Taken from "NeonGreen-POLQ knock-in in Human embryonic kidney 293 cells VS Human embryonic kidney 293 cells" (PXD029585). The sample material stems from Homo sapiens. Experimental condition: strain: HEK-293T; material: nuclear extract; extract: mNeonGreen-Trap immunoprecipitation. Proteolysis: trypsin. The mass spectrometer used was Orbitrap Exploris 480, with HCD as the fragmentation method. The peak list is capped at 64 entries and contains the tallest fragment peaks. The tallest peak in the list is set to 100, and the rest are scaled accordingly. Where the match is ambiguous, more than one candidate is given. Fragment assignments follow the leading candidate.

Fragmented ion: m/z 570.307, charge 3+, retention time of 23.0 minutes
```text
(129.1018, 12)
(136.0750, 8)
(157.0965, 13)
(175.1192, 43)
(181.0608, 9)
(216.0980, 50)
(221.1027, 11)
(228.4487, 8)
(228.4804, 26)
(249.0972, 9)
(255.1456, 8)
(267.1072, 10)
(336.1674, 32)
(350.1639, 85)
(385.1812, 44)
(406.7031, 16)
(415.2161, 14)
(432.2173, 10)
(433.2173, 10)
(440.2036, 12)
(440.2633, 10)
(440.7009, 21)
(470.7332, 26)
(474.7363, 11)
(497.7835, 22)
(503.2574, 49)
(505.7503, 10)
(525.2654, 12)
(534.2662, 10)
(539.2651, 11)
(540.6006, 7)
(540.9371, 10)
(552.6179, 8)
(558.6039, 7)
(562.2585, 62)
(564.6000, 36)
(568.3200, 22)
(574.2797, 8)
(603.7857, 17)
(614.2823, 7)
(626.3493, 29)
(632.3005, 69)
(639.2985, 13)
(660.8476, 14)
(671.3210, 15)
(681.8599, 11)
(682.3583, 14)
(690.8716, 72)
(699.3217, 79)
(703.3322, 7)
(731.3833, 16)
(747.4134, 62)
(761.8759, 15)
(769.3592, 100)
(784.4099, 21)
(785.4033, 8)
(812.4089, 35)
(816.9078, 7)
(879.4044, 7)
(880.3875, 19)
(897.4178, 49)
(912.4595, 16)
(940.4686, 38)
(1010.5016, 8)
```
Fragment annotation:
175.1192  y1
497.7835  y8^2
626.3493  y10^2
690.8716  y11^2
747.4134  y12^2
216.0980  b2
681.8599  y11-H2O^2
682.3583  y11-NH3^2
Sequence: SQIEKEGVEHQLRR
Certainty: 0.90
Modified residues: none
Formula: C71H121N25O24
Theoretical neutral mass: 1707.9016 Da
Matched intensity: 20%
Bonds covered: 5 of 13
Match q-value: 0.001
Neutral mass: 1707.899 Da
Residues the ladder does not order: S1-Q2, K5-E6, G7-R13